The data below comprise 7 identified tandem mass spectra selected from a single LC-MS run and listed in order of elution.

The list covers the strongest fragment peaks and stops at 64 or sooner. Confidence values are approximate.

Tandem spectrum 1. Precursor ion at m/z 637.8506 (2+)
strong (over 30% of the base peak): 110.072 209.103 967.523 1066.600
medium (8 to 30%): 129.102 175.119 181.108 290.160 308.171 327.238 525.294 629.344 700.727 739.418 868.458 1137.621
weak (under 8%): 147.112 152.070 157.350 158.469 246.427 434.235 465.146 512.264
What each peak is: 110.072 immonium H | 175.119 y1 | 181.108 a2 | 209.103 b2 | 290.160 b3-H2O | 308.171 b3 | 525.294 y4 | 629.344 p-NH3 2+ | 739.418 y6 | 868.458 y7 | 967.523 y8 | 1066.600 y9 | 1137.621 y10
Candidate: HAVVETLVNHR, probability 99%

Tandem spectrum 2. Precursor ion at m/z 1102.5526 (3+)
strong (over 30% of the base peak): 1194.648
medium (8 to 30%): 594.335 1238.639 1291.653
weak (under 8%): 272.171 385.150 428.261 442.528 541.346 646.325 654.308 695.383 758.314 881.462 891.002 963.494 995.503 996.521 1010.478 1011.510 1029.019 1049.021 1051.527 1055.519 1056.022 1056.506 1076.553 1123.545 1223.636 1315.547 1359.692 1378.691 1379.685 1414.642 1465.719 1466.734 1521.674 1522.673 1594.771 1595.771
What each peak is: 272.171 y2 | 594.335 y5 | 646.325 y11 2+ | 695.383 y6 | 881.462 y7 | 995.503 y8 | 1291.653 y11 | 1378.691 y12 | 1379.685 y12 iso1 | 1465.719 y13 | 1466.734 y13 iso1 | 1594.771 y14 | 1595.771 y14 iso1
Candidate: RDKVVALAEGREWSLESSPAQNWTPPQPR as its M+1 isotope, probability 90%

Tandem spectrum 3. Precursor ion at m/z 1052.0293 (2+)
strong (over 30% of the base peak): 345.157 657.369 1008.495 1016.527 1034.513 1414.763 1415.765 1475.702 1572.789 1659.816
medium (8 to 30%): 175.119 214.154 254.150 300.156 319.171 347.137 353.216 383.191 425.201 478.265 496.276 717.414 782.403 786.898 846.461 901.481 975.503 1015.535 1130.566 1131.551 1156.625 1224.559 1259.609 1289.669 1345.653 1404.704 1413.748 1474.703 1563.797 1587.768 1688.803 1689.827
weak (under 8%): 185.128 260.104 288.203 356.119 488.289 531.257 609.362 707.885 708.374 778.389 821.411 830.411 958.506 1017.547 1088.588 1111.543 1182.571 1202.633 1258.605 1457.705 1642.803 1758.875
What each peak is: 175.119 y1 | 185.128 b2 | 288.203 y2 | 345.157 b3 | 347.137 internal-C(+57.02)VS | 531.257 b5 | 717.414 y6 | 778.389 y14-NH3 2+ | 786.898 y14 2+ | 821.411 y15-H2O 2+ | 830.411 y15 2+ | 846.461 y7 | 975.503 y8 | 1088.588 y9 | 1202.633 y10 | 1289.669 y11 | 1404.704 y12 | 1457.705 y13-H2O | 1572.789 y14 | 1642.803 y15-NH3 | 1659.816 y15 | 1758.875 y16
Candidate: IAC(+57.02)VSPADSNLEETLNTLR, probability 90%
Probable second peptide in the scan: EGIITIESQDGGPFPQLGSR/2 at m/z 1051.03, with 300.156 b3 | 319.171 y3 | 657.369 y6 | 901.481 y8 | 958.506 y9 | 1015.535 y10 | 1345.653 y13 | 1587.768 y15

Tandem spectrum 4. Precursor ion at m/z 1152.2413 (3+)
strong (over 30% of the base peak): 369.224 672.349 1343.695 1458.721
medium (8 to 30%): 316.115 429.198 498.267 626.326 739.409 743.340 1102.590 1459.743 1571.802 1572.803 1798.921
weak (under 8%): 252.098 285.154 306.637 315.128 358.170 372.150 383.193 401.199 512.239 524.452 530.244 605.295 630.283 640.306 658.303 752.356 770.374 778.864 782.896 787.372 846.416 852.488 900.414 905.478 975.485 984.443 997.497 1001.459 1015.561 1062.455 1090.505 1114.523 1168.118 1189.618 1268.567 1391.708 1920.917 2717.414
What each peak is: 285.154 internal-AVN | 315.128 internal-NEA | 316.115 b3 | 358.170 internal-TQQ | 369.224 y3 | 372.150 internal-QNE | 383.193 internal-LDPG | 401.199 a4 | 429.198 b4 | 498.267 y4 | 512.239 b5-H2O | 530.244 b5 | 605.295 internal-PGSSYL | 626.326 y5 | 658.303 b6 | 672.349 y12 2+ | 739.409 y6 | 852.488 y7 | 900.414 b8 | 1001.459 b9 | 1015.561 y8 | 1102.590 y9 | 1189.618 y10 | 1343.695 y12 | 1458.721 y13 | 1571.802 y14 | 1572.803 y14 iso1 | 1798.921 y16
Candidate: EDAITQQNTIQNEAVNLLDPGSSYLLQEPPR as its M+1 isotope, probability 90%

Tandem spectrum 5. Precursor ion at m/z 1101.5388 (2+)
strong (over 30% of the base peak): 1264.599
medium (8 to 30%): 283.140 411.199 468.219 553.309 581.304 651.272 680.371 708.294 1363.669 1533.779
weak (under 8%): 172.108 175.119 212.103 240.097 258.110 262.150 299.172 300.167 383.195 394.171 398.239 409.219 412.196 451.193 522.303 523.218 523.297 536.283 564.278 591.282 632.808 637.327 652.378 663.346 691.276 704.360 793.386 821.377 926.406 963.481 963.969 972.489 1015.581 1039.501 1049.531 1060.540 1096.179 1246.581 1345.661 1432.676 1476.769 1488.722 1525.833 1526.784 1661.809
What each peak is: 175.119 y1 | 240.097 b2-H2O | 258.110 b2 | 262.150 y2 | 283.140 internal-PGQ | 299.172 internal-QGI | 394.171 b4-H2O | 398.239 internal-QGIV | 409.219 y3 | 411.199 internal-PGQQ | 468.219 internal-PGQQG | 522.303 y4 | 523.218 b5-NH3 | 581.304 internal-PGQQGI | 632.808 y10 2+ | 637.327 y5 | 651.272 b6-NH3 | 708.294 b7-NH3 | 821.377 b8-NH3 | 926.406 y7 | 963.481 y17-H2O 2+ | 963.969 y17-NH3 2+ | 972.489 y17 2+ | 1039.501 y8 | 1246.581 y10-H2O | 1264.599 y10 | 1345.661 y11-H2O | 1363.669 y11 | 1476.769 y12 | 1533.779 y13 | 1661.809 y14
Candidate: QEPGQQGIVPQLC(+57.02)EDLFSR as its M+1 isotope, probability 90%

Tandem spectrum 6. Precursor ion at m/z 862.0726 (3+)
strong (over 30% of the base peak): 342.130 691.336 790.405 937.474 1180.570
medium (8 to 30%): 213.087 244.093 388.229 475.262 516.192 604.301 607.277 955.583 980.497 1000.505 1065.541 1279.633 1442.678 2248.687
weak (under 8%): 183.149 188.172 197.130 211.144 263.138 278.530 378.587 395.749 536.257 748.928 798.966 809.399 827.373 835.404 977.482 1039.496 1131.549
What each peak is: 183.149 internal-PL-CO | 211.144 internal-PL | 213.087 internal-PD | 244.093 internal-DQ | 263.138 internal-YV | 342.130 internal-PDE | 388.229 y4 | 475.262 y5 | 516.192 b5 | 604.301 y6 | 691.336 y7 | 790.405 y8 | 827.373 b8 | 937.474 y9 | 977.482 y17-NH3 2+ | 1065.541 y10 | 1180.570 y11 | 1279.633 y12 | 1442.678 y13
Candidate: SSPDEPLTWQYVDQFVSESGGVR as its M+1 isotope, probability 90%

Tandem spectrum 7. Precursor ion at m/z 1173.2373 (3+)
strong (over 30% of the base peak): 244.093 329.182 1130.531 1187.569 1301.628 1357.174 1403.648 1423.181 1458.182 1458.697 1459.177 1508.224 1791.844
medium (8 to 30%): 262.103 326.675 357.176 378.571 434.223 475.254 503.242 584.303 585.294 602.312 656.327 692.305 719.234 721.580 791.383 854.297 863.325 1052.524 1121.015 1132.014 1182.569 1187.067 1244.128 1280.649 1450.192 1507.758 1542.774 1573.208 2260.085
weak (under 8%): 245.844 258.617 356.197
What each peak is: 244.093 b3-H2O | 262.103 b3 | 329.182 internal-SLQ | 357.176 b4-H2O | 434.223 y4 | 503.242 b5 | 584.303 b6-H2O | 585.294 b6-NH3 | 602.312 b6 | 656.327 b7-NH3 | 692.305 y6 | 791.383 y7 | 1130.531 y19 2+ | 1187.067 y20 2+ | 1187.569 y20 2+ iso1 | 1403.648 y12 | 1458.182 y25 2+ | 1791.844 y15 | 2260.085 y19
Candidate: SSSLQVADQDLLPSFHPYQPLEC(+57.02)IVEETEGK as its M+1 isotope, probability 85% or SSSLQVADQ(+0.98)DLLPSFHPYQPLEC(+57.02)IVEETEGK, probability 5%
A deamidated peptide is hard to tell from a heavier isotope of the unmodified one.

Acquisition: The sample is from Homo sapiens. Fragmented by HCD.